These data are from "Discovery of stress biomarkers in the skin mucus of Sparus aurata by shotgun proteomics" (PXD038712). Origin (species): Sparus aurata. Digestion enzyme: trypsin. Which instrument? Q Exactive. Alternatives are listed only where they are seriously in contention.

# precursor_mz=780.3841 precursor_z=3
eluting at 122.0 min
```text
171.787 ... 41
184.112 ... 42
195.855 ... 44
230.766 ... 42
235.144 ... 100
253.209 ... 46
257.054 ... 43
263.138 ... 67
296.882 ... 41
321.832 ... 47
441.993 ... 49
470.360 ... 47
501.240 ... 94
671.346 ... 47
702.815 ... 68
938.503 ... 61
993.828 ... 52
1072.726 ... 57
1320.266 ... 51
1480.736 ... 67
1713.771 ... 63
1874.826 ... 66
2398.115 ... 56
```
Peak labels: 501.240 y5 | 671.346 y7 | 938.503 y10 | 1480.736 y14 | 263.138 b2 | 235.144 a2
Candidate: YVLSQMHPMWQGPLAVPGGDR
Conf.: good, 90%
Alternative assignments: none
Chemical formula: C105H159N29O28S2; Monoisotopic mass: 2338.1351 Da; Precursor mass error: -2.0 ppm; Explained intensity: 34%; Backbone bonds with an ion: 5 of 20; Neutral mass: 2338.130 Da; Order not shown by the fragments: Y1-V2, L3-H7, P8-Q11, G12-L14, A15-V16, P17-R21